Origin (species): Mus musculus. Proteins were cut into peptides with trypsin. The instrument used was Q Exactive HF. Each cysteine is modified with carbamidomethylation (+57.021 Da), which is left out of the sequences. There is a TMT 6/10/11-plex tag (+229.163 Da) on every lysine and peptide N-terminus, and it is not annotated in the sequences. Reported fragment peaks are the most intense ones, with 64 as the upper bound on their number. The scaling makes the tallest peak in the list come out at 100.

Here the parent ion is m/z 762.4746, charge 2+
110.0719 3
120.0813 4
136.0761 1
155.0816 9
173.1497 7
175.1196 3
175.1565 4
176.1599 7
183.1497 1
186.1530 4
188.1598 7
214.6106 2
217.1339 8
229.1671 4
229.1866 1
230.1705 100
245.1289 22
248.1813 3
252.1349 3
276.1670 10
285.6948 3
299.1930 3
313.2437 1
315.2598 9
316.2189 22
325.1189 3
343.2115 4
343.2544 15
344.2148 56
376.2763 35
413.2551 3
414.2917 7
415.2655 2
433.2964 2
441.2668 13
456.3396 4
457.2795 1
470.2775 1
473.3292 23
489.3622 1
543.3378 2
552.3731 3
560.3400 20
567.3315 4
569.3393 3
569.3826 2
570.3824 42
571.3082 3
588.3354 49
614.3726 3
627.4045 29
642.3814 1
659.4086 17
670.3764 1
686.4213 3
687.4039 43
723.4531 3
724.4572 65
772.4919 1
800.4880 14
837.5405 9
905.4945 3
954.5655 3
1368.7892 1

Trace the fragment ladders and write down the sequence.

The precursor is at m/z 762.4746, its charge is 2+, and its neutral mass is 1522.935 Da.

y ladder (C-terminus first), start = water + proton (19.018):
y1 376.2763: +357.2585 = K(+229.16)
y2 473.3292: +97.0529 = P
y3 570.3824: +97.0532 = P
y4 627.4045: +57.0221 = G
y5 724.4572: +97.0527 = P
y6 837.5405: +113.0833 = L/I
From: last y ion; to: whole peptide (MH+); difference: 686.40 = a gap, left open

b ladder as read from the N-terminus, with a proton (1.007) as the base:
b1 344.2148: +343.2075 = N with the terminal +229.16
b2 441.2668: +97.0520 = P
b3 588.3354: +147.0686 = F
b4 687.4039: +99.0685 = V
b5 800.4880: +113.0841 = L/I
b7 954.5655: +154.0775 = possibly G + P (order not shown)
The gap from the last b ion to the whole peptide (MH+, less water) is 551.37, which corresponds to a gap, left open

NPFVLPGPPK matches; calculated mass 1522.928 Da. The ladders do not distinguish L from I.

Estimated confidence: 99%
Fragment matches:
120.0813: F immonium
155.0816: internal PG
217.1339: internal PF-CO
230.1705: whole tag
245.1289: internal PF
252.1349: internal PGP
316.2189: a1+
344.2148: b1+
376.2763: y1+
441.2668: b2+
457.2795: internal PFVL
473.3292: y2+
552.3731: y3-H2O+
560.3400: a3+
570.3824: y3+
571.3082: b3-NH3+
588.3354: b3+
627.4045: y4+
659.4086: a4+
670.3764: b4-NH3+
687.4039: b4+
724.4572: y5+
772.4919: a5+
800.4880: b5+
837.5405: y6+
954.5655: b7+